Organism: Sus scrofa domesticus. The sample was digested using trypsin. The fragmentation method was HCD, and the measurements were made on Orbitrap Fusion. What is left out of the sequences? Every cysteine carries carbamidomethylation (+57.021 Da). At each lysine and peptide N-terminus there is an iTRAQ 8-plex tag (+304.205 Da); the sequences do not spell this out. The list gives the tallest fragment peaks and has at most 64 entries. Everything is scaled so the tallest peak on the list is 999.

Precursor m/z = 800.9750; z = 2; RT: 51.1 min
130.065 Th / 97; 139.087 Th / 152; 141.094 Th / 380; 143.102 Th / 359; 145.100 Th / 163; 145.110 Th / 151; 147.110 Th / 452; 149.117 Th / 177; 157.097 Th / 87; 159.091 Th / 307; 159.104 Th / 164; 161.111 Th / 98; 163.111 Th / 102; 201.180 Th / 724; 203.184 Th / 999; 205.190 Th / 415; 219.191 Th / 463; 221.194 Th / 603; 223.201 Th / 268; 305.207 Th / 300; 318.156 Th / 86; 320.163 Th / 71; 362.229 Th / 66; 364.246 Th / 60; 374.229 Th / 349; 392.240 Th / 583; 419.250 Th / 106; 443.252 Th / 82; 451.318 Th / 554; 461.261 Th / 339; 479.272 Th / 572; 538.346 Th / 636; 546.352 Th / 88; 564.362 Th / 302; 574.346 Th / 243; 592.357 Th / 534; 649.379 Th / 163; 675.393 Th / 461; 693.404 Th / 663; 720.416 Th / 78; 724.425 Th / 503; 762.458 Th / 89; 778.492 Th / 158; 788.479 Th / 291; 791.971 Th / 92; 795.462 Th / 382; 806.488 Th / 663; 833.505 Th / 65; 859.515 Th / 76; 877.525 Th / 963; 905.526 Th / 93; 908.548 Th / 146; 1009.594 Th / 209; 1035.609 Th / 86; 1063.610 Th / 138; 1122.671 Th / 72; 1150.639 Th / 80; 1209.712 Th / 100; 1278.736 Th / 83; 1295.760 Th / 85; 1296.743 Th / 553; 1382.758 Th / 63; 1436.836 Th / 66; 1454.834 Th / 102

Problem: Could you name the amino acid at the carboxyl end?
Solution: That is lysine (K).

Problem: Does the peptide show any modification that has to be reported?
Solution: Negative.

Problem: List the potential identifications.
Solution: SSITLAWSK
P(correct): 0.99
Also possible: n/a

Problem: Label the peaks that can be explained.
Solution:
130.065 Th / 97 none; 139.087 Th / 152 none; 141.094 Th / 380 none; 143.102 Th / 359 none; 145.100 Th / 163 none; 145.110 Th / 151 none; 147.110 Th / 452 none; 149.117 Th / 177 none; 157.097 Th / 87 none; 159.091 Th / 307 Imm-W; 159.104 Th / 164 none; 161.111 Th / 98 none; 163.111 Th / 102 none; 201.180 Th / 724 none; 203.184 Th / 999 none; 205.190 Th / 415 none; 219.191 Th / 463 none; 221.194 Th / 603 none; 223.201 Th / 268 none; 305.207 Th / 300 none; 318.156 Th / 86 none; 320.163 Th / 71 none; 362.229 Th / 66 none; 364.246 Th / 60 a1; 374.229 Th / 349 none; 392.240 Th / 583 b1; 419.250 Th / 106 none; 443.252 Th / 82 none; 451.318 Th / 554 y1; 461.261 Th / 339 b2-H2O; 479.272 Th / 572 b2; 538.346 Th / 636 y2; 546.352 Th / 88 none; 564.362 Th / 302 a3; 574.346 Th / 243 b3-H2O; 592.357 Th / 534 b3; 649.379 Th / 163 none; 675.393 Th / 461 b4-H2O; 693.404 Th / 663 b4; 720.416 Th / 78 none; 724.425 Th / 503 y3; 762.458 Th / 89 none; 778.492 Th / 158 a5; 788.479 Th / 291 b5-H2O; 791.971 Th / 92 prec-H2O++; 795.462 Th / 382 y4; 806.488 Th / 663 b5; 833.505 Th / 65 none; 859.515 Th / 76 b6-H2O; 877.525 Th / 963 b6; 905.526 Th / 93 none; 908.548 Th / 146 y5; 1009.594 Th / 209 y6; 1035.609 Th / 86 a7; 1063.610 Th / 138 b7; 1122.671 Th / 72 y7; 1150.639 Th / 80 b8; 1209.712 Th / 100 y8; 1278.736 Th / 83 none; 1295.760 Th / 85 none; 1296.743 Th / 553 none; 1382.758 Th / 63 none; 1436.836 Th / 66 none; 1454.834 Th / 102 none

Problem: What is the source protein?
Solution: Titin (A0A480SN35), residues 21956 to 21964; it is shared, with other genes numbering 18.

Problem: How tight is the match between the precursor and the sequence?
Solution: With a calculated m/z of 800.9796, the error comes to -5.7 ppm.

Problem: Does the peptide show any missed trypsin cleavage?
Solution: None.